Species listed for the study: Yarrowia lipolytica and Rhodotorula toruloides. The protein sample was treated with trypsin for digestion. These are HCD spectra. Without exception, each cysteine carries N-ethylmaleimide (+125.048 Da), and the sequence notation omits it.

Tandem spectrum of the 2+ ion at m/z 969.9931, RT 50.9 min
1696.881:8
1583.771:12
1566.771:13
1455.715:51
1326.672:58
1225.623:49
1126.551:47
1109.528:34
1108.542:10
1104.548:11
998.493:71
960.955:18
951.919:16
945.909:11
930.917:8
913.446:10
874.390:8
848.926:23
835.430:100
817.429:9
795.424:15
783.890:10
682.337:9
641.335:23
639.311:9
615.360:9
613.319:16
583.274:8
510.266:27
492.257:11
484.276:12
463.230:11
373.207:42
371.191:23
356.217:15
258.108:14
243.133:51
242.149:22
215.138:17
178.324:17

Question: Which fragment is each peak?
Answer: 215.138 = a2, 242.149 = internal-LQ, 243.133 = b2, 258.108 = internal-QE, 356.217 = b3, 371.191 = internal-ELQ, 373.207 = y3, 463.230 = internal-PVEH, 484.276 = b4, 492.257 = y4-18, 510.266 = y4, 613.319 = b5, 639.311 = y5, 783.890 = b13^2+, 795.424 = b7-18, 817.429 = y7-18, 835.430 = y7, 848.926 = y14^2+, 913.446 = y15^2+, 998.493 = y8, 1104.548 = b9, 1108.542 = y9-18, 1109.528 = y9-17, 1126.551 = y9, 1225.623 = y10, 1326.672 = y11, 1455.715 = y12, 1566.771 = b13, 1583.771 = y13

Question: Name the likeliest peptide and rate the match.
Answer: IELQETVQYPVEHPEK 0.99

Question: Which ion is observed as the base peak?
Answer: At m/z 835.430: y7, corresponding to the last 7 residues (PVEHPEK), charge 1+.

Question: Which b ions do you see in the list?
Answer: b2, b3, b4, b5, b9 and b13.